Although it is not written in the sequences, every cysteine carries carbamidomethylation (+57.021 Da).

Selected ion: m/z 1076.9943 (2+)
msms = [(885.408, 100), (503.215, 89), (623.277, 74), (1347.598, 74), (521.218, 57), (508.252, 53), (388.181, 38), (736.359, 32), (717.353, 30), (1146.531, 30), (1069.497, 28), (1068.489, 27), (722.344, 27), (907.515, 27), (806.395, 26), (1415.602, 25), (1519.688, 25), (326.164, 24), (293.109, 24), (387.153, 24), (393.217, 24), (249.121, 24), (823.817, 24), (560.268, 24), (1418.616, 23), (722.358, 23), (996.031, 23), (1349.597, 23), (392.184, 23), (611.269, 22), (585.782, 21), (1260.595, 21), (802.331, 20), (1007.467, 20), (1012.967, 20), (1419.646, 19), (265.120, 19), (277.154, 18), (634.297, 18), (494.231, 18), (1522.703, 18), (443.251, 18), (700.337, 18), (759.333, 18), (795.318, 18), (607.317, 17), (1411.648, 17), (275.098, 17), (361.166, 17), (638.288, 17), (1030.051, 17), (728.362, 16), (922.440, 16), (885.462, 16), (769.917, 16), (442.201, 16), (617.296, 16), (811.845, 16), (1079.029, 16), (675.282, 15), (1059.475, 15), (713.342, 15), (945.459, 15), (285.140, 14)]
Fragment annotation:
393.217: y3
508.252: y4
623.277: y5
722.344: y6
885.408: y7
1146.531: y9
1347.598: y11
1418.616: y12
1519.688: y13
293.109: b2
521.218: b4
634.297: b5
806.395: b7
1007.467: b9
922.440: y16-NH3++
275.098: b2-H2O
388.181: b3-H2O
503.215: b4-H2O
717.353: b6-H2O
265.120: a2
1068.489: precursor-NH3++
277.154: YL internal
443.251: LDLT internal
Candidates: {"EYLDLTASNNFYVDDFAR": "99%"}
PTMs: none
Chemical formula: C97H137N23O33
Error: -0.4 ppm
Explained intensity: 51%
Backbone bonds with an ion: 11 of 17
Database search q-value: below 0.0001
Taxon: Mus musculus
Residues the ladder does not order: E1-Y2, L3-D4, S8-N9, N10-F11, F16-R18

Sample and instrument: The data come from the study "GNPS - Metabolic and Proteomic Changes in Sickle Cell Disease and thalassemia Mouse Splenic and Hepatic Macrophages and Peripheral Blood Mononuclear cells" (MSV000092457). Sample source (organism): Mus musculus. The sample: material: spleen macrophages; health: beta-thalassemia; genotype: Hbbth3/+ (heterozygous beta1/beta2 globin deletion). Enzyme: trypsin. MS instrument: timsTOF Pro 2.